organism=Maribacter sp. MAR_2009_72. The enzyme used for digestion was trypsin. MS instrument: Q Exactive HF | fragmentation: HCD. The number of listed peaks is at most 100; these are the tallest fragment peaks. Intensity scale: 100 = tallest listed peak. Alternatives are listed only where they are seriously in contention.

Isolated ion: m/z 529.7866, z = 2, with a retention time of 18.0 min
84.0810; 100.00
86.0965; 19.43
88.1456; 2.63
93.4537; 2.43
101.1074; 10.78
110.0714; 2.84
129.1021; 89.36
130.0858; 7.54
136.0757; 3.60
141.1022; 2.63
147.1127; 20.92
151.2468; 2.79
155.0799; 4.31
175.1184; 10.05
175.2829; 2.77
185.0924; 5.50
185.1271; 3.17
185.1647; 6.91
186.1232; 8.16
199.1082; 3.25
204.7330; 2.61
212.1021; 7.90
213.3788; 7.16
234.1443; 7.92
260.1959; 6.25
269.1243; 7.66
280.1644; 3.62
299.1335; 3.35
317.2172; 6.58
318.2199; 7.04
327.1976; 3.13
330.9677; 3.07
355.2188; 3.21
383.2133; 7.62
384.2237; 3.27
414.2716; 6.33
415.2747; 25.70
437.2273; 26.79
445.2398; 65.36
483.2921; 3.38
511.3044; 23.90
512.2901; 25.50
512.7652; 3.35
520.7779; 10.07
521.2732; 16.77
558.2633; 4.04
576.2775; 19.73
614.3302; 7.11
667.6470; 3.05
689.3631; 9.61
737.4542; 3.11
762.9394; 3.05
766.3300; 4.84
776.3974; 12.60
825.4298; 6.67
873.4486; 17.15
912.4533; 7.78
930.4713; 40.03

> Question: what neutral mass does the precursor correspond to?
It is 1057.559 Da, since (m/z − 1.00728) × 2 gives that value.

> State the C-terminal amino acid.
The residue is lysine (K).

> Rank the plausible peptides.
KGPSIMPGGSK 99%

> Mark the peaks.
84.0810 = imm. K-NH3, 86.0965 = imm. L/I, 101.1074 = a1+, 129.1021 = y1-H2O+, 130.0858 = y1-NH3+, 147.1127 = y1+, 155.0799 = int. GP, 185.0924 = int. PS, 186.1232 = b2+, 212.1021 = int. PGG, 234.1443 = y2+, 299.1335 = int. PGGS, 437.2273 = y9++, 445.2398 = y5+, 483.2921 = b5+, 520.7779 = precursor-H2O++, 521.2732 = precursor-NH3++, 558.2633 = y6-H2O+, 576.2775 = y6+, 614.3302 = b6+, 689.3631 = y7+, 776.3974 = y8+, 825.4298 = b9+, 873.4486 = y9+, 912.4533 = b10+, 930.4713 = y10+

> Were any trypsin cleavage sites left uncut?
1; cleavage was missed after K1.

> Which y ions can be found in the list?
y1, y2, y5, y6, y7, y8, y9 and y10.

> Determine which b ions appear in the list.
b2, b5, b6, b9 and b10.

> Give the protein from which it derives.
6-phosphogluconate dehydrogenase, decarboxylating (SAMN05192545_1063, A0ABY0U8N1, Maribacter dokdonensis), residues 135 to 145 (not unique: other genes encoding it, 1).